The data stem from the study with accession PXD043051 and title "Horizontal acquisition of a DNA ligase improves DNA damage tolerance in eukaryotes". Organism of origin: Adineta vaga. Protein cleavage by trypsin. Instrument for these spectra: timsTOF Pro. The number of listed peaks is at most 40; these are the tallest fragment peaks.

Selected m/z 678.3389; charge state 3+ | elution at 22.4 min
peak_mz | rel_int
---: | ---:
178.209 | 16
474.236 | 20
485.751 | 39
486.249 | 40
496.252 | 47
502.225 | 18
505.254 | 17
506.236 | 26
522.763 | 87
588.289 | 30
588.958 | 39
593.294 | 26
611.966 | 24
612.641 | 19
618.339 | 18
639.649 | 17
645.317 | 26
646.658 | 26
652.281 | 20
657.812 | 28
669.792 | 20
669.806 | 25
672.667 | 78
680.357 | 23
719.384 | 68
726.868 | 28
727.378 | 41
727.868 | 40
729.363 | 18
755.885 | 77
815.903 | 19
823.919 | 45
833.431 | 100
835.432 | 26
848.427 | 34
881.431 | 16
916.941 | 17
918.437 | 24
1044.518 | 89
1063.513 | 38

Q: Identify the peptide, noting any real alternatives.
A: VTADHGPAVSGAHNTIVC(cam)AR (0.99)

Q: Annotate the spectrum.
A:
internal-TIVC(cam)	474.236
y8 2+	485.751
y8 2+ isotope	486.249
y4	505.254
b5-H2O	506.236
y11 2+	593.294
y5	618.339
y19 3+	645.317
b14 2+	657.812
precursor-NH3 3+	672.667
y6	719.384
y14 2+	726.868
b16-H2O 2+	755.885
y16 2+	823.919
y7	833.431
b9	848.427
y17 2+	881.431
y18 2+	916.941
b12	1063.513